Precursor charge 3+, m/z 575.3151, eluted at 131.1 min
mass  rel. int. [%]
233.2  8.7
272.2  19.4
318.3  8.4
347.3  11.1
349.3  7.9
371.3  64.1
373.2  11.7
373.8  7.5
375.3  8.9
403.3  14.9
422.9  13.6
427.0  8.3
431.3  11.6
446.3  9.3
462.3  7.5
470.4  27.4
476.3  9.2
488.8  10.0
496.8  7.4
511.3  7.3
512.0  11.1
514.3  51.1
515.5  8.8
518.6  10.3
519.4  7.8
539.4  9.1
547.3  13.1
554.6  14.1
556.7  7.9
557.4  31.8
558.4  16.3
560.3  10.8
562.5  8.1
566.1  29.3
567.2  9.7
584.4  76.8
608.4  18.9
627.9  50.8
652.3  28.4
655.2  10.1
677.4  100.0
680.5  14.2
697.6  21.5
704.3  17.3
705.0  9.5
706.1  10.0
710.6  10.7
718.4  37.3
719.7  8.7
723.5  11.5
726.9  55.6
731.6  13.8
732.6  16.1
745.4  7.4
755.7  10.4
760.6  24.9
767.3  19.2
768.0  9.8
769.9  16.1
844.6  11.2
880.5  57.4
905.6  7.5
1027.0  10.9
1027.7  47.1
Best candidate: [Carbamidomethyl]-GVEHMVGLFINVVPR
Probability: 30%
Competing matches: GVEH[Carbamidomethyl]MVGLFINVVPR, 30%
Labelled peaks, taking the likeliest candidate: 272.2 -> y2 | 349.3 -> y6++ | 371.3 -> y3 | 422.9 -> y7++ | 462.3 -> b4-H2O | 470.4 -> y4 | 514.3 -> b9++ | 557.4 -> y10++ | 584.4 -> y5 | 627.9 -> b11++ | 677.4 -> b12++ | 680.5 -> y6-NH3 | 697.6 -> y6 | 710.6 -> b6 | 726.9 -> b13++ | 844.6 -> y7 | 880.5 -> b8 | 1027.7 -> b9

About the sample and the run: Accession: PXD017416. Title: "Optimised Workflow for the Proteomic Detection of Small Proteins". organism=Bacillus subtilis subsp. subtilis str. 168. Sample conditions: strain: 168 trp+; material: cells; extract: trypsin digest; method: LTQ Orbitrap Elite, CID. The peptides come from proteins digested with trypsin. The peptide ions were fragmented by CID. The fragment scans are low resolution (about ±0.5 m/z).